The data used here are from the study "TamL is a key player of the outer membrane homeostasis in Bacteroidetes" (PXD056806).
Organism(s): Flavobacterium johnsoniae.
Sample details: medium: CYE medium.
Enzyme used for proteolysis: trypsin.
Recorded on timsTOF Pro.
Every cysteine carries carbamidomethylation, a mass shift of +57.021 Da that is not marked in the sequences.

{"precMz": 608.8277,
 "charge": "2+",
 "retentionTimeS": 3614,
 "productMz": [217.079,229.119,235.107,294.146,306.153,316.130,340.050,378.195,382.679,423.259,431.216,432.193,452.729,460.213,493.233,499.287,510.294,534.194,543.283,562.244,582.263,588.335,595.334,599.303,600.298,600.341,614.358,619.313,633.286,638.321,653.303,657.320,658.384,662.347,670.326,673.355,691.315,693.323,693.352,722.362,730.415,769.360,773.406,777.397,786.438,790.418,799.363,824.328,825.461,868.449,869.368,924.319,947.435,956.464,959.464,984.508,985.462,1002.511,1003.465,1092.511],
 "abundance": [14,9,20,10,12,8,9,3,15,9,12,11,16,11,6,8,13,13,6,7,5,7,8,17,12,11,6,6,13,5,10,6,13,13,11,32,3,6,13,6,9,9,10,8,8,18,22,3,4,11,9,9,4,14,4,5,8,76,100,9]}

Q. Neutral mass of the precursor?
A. The value is 1215.641 Da, the product of (m/z − 1.00728) and 2.

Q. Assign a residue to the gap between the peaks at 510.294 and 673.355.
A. The gap is 163.061, which matches tyrosine (Y), residue mass 163.063.

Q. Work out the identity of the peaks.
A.
  423.259 y3
  431.216 b4
  510.294 y4
  673.355 y5
  786.438 y6
  984.508 y8-H2O
  1002.511 y8

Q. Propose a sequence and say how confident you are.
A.
1. TIDTIYSIYK [very strong]

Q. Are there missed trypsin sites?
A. No, none.